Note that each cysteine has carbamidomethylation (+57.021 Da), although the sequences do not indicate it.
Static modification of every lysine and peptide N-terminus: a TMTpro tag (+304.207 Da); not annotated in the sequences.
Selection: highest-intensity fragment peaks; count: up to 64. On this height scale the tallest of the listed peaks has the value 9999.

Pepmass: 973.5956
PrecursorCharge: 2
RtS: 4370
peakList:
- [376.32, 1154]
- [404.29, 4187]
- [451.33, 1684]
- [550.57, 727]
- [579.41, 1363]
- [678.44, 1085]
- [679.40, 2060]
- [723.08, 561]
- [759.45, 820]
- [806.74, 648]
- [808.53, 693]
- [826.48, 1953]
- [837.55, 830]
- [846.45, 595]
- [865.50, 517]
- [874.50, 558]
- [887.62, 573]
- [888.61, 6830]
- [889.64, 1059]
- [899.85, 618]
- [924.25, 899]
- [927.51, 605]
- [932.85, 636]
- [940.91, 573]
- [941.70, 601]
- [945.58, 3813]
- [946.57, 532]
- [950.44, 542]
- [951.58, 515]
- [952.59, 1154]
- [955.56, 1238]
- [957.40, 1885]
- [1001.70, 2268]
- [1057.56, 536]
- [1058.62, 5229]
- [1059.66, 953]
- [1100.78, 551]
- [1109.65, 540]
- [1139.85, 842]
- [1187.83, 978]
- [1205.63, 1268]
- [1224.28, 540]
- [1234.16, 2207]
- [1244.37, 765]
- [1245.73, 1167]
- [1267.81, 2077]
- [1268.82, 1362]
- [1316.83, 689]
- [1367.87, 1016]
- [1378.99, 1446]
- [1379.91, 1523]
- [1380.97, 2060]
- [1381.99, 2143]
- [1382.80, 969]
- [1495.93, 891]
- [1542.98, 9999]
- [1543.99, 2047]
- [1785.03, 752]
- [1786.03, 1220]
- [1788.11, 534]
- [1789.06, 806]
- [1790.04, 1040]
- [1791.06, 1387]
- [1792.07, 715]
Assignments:
* 451.33 = y1
* 579.41 = y2
* 678.44 = y3
* 888.61 = y5
* 1001.70 = y6
* 1100.78 = y7
* 1187.83 = y8
* 1316.83 = y9
* 1542.98 = y11
* 404.29 = b1
* 759.45 = b4
* 846.45 = b5
* 945.58 = b6
* 1058.62 = b7
* 1367.87 = b10
* 1495.93 = b11
* 927.51 = b6-H2O
* 376.32 = a1
* 889.64 = y5 M+1
* 946.57 = b6 M+1
* 1059.66 = b7 M+1
* 1543.99 = y11 M+1
Peptide matches:
* VPEESVLPLVQK (confident)
Monoisotopic mass: 1945.1745 Da; Error: +1.1 ppm; Explained intensity: 53%; Cleavages seen: 9 of 11; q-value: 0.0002; Neutral mass: 1945.177 Da; Order not shown by the fragments: P2-E3, P8-L9

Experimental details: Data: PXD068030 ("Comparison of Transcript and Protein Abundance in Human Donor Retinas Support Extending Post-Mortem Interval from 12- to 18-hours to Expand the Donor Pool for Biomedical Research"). Organism of origin: Homo sapiens. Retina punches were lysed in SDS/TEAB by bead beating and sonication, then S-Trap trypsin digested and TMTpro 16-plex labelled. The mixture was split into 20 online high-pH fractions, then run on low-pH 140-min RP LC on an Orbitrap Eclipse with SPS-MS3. Digest: trypsin. The measurements used Orbitrap Eclipse as the mass spectrometer and CID for fragmentation. Fragment masses are of low resolution, good to about 0.5 m/z.